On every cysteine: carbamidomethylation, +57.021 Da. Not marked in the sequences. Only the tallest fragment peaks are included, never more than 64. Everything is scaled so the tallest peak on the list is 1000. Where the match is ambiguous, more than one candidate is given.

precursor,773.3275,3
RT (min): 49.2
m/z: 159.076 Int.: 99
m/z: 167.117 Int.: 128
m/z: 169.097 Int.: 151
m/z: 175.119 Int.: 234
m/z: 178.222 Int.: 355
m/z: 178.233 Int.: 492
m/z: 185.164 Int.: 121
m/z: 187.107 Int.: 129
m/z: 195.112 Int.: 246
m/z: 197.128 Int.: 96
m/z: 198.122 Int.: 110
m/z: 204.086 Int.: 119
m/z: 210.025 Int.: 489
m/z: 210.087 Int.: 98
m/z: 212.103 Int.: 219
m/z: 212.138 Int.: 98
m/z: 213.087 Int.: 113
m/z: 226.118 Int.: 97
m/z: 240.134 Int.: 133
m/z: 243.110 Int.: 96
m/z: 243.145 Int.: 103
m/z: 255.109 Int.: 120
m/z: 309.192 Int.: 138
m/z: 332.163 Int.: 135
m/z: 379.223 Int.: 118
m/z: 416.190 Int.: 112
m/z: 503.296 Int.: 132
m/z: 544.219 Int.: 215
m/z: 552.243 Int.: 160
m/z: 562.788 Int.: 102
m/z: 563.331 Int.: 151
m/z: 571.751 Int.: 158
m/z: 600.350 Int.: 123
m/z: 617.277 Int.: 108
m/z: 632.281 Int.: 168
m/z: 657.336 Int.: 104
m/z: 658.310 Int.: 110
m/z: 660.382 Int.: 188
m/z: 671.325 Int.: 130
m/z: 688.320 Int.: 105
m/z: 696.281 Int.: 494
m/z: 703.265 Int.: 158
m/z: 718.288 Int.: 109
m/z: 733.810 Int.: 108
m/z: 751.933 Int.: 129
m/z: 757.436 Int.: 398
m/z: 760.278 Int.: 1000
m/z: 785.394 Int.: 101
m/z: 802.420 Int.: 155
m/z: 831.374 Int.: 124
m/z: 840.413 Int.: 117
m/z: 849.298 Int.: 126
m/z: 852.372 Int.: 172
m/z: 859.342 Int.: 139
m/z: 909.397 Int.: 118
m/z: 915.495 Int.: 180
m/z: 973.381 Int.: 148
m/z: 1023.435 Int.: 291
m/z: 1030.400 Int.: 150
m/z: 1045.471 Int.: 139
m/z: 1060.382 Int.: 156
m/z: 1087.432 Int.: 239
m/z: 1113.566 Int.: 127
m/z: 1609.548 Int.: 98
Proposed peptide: unidentified
Measured neutral mass: 2316.961 Da

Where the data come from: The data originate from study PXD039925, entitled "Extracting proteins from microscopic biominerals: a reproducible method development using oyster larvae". Species of origin: Magallana hongkongensis. The sample: material: larval shell; time: larva. Protease: trypsin. Note that the data were acquired on Orbitrap Fusion Lumos with HCD fragmentation.